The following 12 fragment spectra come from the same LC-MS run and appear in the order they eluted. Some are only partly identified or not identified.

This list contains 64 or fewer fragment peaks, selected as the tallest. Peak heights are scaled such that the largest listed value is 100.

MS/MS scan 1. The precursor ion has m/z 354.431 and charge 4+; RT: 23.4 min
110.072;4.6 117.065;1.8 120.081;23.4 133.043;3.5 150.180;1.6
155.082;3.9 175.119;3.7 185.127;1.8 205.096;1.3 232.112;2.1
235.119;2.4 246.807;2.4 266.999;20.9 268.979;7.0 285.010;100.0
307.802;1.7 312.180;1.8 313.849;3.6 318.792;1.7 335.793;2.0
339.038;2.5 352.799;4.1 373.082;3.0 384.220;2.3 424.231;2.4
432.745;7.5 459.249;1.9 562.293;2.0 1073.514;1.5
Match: FGSC[Carbamidomethyl]VPHTTRPR
Confidence: high
Lower-ranked matches: none
What each peak is: F immonium at 120.081, y7++ at 432.745, H immonium at 110.072, y1 at 175.119, C(cam) immonium at 133.043, y7-NH3++ at 424.231, y6++ at 384.220, y9++ at 562.293, b2 at 205.096

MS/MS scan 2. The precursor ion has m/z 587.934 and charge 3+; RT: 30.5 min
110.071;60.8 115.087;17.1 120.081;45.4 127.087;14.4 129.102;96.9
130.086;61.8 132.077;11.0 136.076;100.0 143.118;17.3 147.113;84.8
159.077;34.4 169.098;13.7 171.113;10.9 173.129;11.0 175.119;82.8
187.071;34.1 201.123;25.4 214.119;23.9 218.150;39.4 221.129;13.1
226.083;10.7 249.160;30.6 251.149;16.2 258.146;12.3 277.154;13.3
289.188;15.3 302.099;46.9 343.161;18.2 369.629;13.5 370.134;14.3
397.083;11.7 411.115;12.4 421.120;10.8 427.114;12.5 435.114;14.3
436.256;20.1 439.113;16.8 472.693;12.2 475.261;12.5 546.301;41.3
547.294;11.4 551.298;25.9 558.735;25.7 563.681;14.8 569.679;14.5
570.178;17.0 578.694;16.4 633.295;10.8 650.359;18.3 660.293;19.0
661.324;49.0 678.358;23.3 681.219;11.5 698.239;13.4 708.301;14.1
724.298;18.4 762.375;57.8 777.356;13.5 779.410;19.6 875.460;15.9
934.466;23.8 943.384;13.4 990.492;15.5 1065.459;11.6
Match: IHGGSVVEM[Oxidation]QGDEMTR
Confidence: moderate
Lower-ranked matches: IHGGSVVEMQGDEM[Oxidation]TR (very low)
The site of the modification is ambiguous.
What each peak is (top candidate): y1 at 175.119, H immonium at 110.071, b6 at 551.298, b8 at 779.410, b7 at 650.359, b2 at 251.149, y6 at 708.301

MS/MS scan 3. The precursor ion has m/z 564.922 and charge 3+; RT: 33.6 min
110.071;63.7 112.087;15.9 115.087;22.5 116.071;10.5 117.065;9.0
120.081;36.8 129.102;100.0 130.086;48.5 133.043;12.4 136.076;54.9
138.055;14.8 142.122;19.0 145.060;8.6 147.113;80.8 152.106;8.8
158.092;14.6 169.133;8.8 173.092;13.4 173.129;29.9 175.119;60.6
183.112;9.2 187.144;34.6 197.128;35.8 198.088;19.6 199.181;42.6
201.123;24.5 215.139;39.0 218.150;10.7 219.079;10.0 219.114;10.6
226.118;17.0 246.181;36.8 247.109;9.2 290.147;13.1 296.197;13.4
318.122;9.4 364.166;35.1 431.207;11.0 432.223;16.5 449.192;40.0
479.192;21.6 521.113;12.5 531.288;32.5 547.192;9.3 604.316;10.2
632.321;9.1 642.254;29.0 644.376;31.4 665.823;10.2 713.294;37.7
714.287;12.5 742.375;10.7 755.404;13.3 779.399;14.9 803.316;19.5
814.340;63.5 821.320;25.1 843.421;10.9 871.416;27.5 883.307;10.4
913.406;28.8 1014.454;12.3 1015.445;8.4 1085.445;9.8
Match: GSAM[Oxidation]VEEGHFAAEDVK
Confidence: high
Lower-ranked matches: none
What each peak is: y1-H2O at 129.102, y1 at 147.113, H immonium at 110.071, y1-NH3 at 130.086, F immonium at 120.081, y2 at 246.181, b3-H2O at 198.088, y7 at 779.399, y12++ at 665.823, y6 at 632.321, a2 at 117.065, b2 at 145.060
Likely interfering peptide: EYRPC[Carbamidomethyl]DPQLVQER, 3+, precursor 563.94. Ions: y1 at 175.119, y3 at 432.223, y4 at 531.288, y5 at 644.376, b6 at 821.320

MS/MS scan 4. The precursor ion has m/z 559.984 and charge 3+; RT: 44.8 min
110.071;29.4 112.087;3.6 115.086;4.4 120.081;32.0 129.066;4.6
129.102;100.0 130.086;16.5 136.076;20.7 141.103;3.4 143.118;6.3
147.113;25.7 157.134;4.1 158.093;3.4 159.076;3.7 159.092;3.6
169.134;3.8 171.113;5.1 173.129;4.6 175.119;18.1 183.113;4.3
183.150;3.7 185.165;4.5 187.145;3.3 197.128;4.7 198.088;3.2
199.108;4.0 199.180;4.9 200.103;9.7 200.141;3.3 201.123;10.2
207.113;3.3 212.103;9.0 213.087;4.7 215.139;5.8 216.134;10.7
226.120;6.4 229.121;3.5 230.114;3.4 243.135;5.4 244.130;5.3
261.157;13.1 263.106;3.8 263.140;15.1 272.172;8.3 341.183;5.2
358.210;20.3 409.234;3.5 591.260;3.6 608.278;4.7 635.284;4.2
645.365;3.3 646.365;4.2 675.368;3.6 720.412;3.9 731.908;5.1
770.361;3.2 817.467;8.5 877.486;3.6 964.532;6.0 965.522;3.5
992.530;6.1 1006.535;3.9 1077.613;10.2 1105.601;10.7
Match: SKLDFLRPYTVPNK
Confidence: high
Lower-ranked matches: none
What each peak is: y1-H2O at 129.102, F immonium at 120.081, y1 at 147.113, Y immonium at 136.076, y3 at 358.210, y1-NH3 at 130.086, y2 at 261.157, b2 at 216.134, y2-NH3 at 244.130, y3-NH3 at 341.183, y12++ at 731.908, b2-NH3 at 199.108, y11++ at 675.368, R-NH3 immonium at 112.087

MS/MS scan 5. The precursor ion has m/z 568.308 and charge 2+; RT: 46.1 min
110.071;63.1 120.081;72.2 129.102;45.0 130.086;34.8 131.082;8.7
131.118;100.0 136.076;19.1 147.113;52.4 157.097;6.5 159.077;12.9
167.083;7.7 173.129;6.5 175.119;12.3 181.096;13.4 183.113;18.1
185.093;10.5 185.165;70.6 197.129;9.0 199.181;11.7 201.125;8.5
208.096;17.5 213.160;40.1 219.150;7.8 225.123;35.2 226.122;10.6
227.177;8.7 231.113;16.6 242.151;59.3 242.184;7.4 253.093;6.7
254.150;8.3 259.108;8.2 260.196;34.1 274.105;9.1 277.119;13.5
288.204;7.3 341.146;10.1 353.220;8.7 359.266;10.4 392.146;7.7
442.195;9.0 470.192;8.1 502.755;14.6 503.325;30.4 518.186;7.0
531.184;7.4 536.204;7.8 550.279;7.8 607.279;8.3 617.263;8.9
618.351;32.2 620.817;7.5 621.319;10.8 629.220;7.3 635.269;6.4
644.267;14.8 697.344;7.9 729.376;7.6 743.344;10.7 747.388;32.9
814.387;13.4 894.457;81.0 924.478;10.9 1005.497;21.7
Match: LQFEDGSVLK
Confidence: high
Lower-ranked matches: none
What each peak is: y8 at 894.457, F immonium at 120.081, int. VL-CO at 185.165, b2 at 242.151, y1 at 147.113, y1-H2O at 129.102, int. VL at 213.160, b2-NH3 at 225.123, y1-NH3 at 130.086, y2 at 260.196, y7 at 747.388, y6 at 618.351, y5 at 503.325, y9-NH3 at 1005.497, y9-H2O++ at 502.755, int. FE at 277.119, y3 at 359.266, int. FE-H2O at 259.108, int. FED at 392.146, y7-H2O at 729.376

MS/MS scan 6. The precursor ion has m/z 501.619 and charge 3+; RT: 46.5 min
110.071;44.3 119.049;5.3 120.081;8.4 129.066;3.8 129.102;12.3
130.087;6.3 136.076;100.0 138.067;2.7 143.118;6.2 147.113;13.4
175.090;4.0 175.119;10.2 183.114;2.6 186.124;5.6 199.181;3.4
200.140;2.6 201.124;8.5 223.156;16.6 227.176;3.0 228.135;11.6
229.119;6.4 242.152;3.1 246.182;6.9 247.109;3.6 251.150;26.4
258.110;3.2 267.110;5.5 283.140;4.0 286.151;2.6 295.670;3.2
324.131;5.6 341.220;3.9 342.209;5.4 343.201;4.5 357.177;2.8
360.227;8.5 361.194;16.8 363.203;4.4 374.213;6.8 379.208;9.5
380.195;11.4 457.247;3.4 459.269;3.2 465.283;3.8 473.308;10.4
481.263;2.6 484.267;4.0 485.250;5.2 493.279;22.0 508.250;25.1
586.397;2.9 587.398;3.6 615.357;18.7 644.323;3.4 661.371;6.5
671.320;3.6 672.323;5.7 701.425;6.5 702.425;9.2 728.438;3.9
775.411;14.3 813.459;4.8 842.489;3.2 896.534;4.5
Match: HELLPANLIQAQR
Confidence: very high
Lower-ranked matches: none
What each peak is: H immonium at 110.071, b4 at 493.279, y5 at 615.357, b7 at 775.411, b3 at 380.195, y1 at 175.119, b7-H2O++ at 379.208, y3 at 374.213, b6 at 661.371, b2 at 267.110, y4-NH3 at 485.250, y4-H2O at 484.267, int. PAN at 283.140, int. NLI at 341.220, y6 at 728.438, a4 at 465.283, y7 at 842.489, b5++ at 295.670, y2-NH3 at 286.151
Likely interfering peptide: HLQEYQDLLNVK, 3+, precursor 500.60. Ions: y1 at 147.113, y2 at 246.182, b2 at 251.150, y3 at 360.227, y4 at 473.308, b4 at 508.250, y5 at 586.397, b5 at 671.320, y6 at 701.425

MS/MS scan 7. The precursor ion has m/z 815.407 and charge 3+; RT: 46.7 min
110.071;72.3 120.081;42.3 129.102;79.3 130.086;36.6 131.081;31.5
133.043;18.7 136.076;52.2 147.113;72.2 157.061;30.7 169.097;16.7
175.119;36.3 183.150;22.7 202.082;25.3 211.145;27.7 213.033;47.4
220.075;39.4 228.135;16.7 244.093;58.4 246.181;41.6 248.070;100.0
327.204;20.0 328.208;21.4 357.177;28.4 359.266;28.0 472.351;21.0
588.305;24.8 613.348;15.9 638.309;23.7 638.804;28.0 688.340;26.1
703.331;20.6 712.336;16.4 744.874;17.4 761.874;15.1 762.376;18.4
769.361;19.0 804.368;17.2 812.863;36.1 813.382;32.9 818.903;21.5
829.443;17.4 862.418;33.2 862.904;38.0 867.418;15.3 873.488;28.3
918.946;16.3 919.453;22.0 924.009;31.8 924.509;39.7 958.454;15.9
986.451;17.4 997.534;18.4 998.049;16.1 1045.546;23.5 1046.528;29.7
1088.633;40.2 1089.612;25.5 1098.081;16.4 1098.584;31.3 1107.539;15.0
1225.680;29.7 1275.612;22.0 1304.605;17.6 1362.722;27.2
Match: DAGLLDEVIQEFHQELVETMK
Confidence: moderate
Lower-ranked matches: none
What each peak is: y1-H2O at 129.102, H immonium at 110.071, y1 at 147.113, b3 at 244.093, F immonium at 120.081, b15++ at 862.904, y1-NH3 at 130.086, b4 at 357.177, b16++ at 919.453

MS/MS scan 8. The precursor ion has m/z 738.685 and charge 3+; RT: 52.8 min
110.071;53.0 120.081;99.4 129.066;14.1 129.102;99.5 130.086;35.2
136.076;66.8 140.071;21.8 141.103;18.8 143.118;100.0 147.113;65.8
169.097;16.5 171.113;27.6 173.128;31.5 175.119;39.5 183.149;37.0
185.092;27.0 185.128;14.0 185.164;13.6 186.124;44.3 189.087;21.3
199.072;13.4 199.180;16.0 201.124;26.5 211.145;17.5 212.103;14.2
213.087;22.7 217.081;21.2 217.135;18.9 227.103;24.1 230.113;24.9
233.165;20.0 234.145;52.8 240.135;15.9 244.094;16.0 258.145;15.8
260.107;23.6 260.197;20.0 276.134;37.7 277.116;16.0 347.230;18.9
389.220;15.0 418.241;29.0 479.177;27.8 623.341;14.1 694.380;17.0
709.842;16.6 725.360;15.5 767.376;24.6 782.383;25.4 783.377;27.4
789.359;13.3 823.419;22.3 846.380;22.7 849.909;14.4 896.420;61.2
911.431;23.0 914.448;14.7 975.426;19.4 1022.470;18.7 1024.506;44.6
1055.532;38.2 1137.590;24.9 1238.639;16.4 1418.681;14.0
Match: GLSEETTEETLKESFDGSVR
Confidence: very high
Lower-ranked matches: none
What each peak is: a2 at 143.118, F immonium at 120.081, y8 at 896.420, y9 at 1024.506, y1 at 175.119, y4 at 418.241, int. ESFD at 479.177, b2 at 171.113, y10 at 1137.590, y7 at 767.376, y18++ at 1022.470, y11 at 1238.639, b3-H2O at 240.135, b3 at 258.145, y15++ at 849.909

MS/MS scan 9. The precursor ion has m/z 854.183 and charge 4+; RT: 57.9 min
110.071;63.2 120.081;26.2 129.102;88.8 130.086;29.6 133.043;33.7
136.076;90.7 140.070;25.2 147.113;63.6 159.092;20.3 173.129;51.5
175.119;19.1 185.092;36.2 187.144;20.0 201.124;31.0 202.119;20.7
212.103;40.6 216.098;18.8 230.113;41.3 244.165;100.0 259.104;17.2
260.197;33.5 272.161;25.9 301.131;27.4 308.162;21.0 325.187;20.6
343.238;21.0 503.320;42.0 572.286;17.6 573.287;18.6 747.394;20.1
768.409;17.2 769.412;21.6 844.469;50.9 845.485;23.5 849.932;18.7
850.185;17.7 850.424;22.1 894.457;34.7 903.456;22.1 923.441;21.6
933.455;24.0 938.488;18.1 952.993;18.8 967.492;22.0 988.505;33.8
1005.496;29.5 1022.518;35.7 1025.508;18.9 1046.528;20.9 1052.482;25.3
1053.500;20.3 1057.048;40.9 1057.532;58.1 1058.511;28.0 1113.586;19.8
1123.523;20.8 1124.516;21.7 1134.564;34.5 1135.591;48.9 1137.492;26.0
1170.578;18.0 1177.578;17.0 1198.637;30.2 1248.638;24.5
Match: QTIGNSC[Carbamidomethyl]GTVGLIHAVANNQDKLQFEDGSVLK
Confidence: very high
Lower-ranked matches: none
What each peak is: y1-H2O at 129.102, y1 at 147.113, H immonium at 110.071, y10 at 1135.591, y5 at 503.320, b2 at 230.113, y19++ at 1057.048, b2-H2O at 212.103, y9 at 1022.518, y8 at 894.457, y18++ at 988.505, C(cam) immonium at 133.043, y2 at 260.197, y22++ at 1198.637, y1-NH3 at 130.086, y28+++ at 1005.496, F immonium at 120.081, int. TIG at 272.161, y16++ at 903.456, y27+++ at 967.492, a2 at 202.119, b3-H2O at 325.187, y7 at 747.394, y20++ at 1113.586, y17++ at 952.993, precursor-NH3++++ at 849.932, y26+++ at 938.488, precursor-NH3++++ 13C at 850.185, int. GNS at 259.104

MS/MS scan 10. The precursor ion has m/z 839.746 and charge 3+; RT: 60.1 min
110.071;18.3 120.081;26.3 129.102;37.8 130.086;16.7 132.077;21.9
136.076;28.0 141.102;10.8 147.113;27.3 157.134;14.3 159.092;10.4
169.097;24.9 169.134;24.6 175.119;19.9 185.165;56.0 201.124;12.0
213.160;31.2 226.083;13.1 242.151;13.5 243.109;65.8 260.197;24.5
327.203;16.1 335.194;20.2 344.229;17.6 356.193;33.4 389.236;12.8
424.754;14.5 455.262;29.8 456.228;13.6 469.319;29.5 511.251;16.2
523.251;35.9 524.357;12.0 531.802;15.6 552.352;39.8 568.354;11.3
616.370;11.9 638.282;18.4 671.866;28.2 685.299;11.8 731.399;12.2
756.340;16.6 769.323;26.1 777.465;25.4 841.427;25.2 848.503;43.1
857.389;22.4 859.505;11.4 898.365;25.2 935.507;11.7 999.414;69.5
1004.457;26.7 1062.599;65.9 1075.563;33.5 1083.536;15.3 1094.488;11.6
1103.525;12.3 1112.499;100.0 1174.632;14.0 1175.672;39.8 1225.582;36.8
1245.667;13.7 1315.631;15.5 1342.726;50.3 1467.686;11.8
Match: ALGISPFHEYAEVVFTANDSGHR
Confidence: high
Lower-ranked matches: none
What each peak is: Y immonium at 136.076, y9 at 1004.457, F immonium at 120.081, y8 at 857.389, y1 at 175.119, H immonium at 110.071, y7 at 756.340, b12 at 1315.631, a2 at 157.134, y4 at 456.228, b3 at 242.151, y10 at 1103.525, y6 at 685.299
Likely interfering peptide: VINQILTEMDGMSTK, 2+, precursor 840.42. Ions: y1 at 147.113, b2 at 213.160, b3 at 327.203, y3 at 335.194, b4 at 455.262, y6 at 638.282, y7 at 769.323, y8 at 898.365, y9 at 999.414, y10 at 1112.499, y11 at 1225.582, y13 at 1467.686

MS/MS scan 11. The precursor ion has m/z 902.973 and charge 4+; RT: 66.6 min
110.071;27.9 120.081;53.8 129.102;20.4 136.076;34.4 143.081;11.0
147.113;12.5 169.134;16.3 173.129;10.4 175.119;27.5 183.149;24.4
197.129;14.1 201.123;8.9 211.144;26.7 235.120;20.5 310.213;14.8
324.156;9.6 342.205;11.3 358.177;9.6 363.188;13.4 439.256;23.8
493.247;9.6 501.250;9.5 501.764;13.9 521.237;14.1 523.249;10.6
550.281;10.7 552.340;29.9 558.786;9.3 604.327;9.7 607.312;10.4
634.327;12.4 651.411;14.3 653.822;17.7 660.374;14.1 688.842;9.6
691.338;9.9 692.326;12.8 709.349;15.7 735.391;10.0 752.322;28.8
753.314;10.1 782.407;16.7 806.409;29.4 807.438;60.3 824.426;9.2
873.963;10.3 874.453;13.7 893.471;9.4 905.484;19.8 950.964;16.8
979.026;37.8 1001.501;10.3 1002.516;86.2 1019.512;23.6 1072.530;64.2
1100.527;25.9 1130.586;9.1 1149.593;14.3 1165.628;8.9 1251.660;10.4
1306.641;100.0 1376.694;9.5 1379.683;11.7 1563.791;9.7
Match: QC[Carbamidomethyl]IVAHPVNPPYYIPLVELVPHPETSPATVDR
Confidence: high
Lower-ranked matches: none
What each peak is: y12 at 1306.641, y10 at 1072.530, y18++ at 979.026, Y immonium at 136.076, int. PLVEL at 552.340, b7 at 806.409, H immonium at 110.071, y1 at 175.119, int. PLVE at 439.256, b9 at 1019.512, y12++ at 653.822, b6 at 709.349, int. PLV at 310.213, int. PLVELV at 651.411, int. PPYY at 521.237, b6-NH3 at 692.326, int. PPYYI at 634.327, int. LVE at 342.205, b11++ at 607.312, y16++ at 873.963, b9-H2O at 1001.501, b6-H2O at 691.338, int. PPY at 358.177, b12++ at 688.842, b4 at 501.250, b12 at 1376.694, b10++ at 558.786, y15++ at 824.426

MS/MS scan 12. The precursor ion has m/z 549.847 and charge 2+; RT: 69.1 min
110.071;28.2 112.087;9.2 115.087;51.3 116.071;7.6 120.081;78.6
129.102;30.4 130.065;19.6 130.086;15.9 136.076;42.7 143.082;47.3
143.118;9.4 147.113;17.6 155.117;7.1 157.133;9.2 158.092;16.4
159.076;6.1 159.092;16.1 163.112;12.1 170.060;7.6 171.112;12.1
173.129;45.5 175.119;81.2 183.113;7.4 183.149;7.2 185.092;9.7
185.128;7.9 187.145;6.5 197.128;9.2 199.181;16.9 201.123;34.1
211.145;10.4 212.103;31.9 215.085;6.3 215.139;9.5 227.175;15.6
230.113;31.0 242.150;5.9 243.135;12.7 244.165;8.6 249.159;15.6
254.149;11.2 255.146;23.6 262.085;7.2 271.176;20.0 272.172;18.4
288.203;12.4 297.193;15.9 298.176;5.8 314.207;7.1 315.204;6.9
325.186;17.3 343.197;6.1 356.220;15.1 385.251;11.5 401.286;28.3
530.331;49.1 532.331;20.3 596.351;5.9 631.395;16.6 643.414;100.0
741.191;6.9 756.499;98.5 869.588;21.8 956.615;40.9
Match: AASLLLEILR
Confidence: very high
Lower-ranked matches: none
What each peak is: y5 at 643.414, y6 at 756.499, y1 at 175.119, a2 at 115.087, y4 at 530.331, b2 at 143.082, int. SL-CO at 173.129, y8 at 956.615, int. SL at 201.123, b3-H2O at 212.103, b3 at 230.113, y3 at 401.286, y7 at 869.588, y2-NH3 at 271.176, b4-H2O at 325.186, int. LL-CO at 199.181, y1-NH3 at 158.092, int. LL at 227.175, int. LLE at 356.220, int. LE at 243.135, y2 at 288.203, int. LE-CO at 215.139, R-NH3 immonium at 112.087, int. SL-H2O at 183.113, int. SLL at 314.207, a4 at 315.204, int. AS at 159.076, b4 at 343.197

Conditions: The sample derives from Oryctolagus cuniculus. Sample details: material: brain-derived extracellular vesicles. Cleavage enzyme: trypsin. The mass spectrometer was Orbitrap Exploris 240.